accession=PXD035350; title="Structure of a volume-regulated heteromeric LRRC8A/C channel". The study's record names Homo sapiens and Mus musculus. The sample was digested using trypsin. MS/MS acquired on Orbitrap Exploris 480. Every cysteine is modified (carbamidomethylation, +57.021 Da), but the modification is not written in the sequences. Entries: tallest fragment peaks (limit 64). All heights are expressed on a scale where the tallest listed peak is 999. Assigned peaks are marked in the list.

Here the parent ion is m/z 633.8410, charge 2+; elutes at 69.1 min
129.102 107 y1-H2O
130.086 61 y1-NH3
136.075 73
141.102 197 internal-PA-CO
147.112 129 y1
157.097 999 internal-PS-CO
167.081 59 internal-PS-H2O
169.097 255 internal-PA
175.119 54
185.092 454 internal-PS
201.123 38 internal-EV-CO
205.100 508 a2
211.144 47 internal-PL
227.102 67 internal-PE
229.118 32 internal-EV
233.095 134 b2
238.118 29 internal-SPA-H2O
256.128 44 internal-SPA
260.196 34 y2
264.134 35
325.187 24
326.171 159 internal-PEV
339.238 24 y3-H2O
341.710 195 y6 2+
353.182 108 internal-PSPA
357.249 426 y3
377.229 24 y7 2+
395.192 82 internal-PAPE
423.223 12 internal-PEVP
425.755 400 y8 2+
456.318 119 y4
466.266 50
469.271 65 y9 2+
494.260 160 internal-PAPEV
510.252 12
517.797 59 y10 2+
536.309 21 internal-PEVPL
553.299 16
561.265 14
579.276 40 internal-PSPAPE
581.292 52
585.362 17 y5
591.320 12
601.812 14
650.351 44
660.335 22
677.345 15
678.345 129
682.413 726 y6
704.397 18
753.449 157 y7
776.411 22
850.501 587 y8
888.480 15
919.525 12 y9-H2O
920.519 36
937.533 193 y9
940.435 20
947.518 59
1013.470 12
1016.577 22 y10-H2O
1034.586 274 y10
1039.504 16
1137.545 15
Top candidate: TMPSPAPEVPLK - 0.99
Mods: none
Formula: C57H95N13O17S
Matched intensity: 90%
Bond coverage: 10 of 11
Protein's organism: Homo sapiens
Cleavage: one end was not made by the enzyme
Order not fixed by the main ion series: T1-M2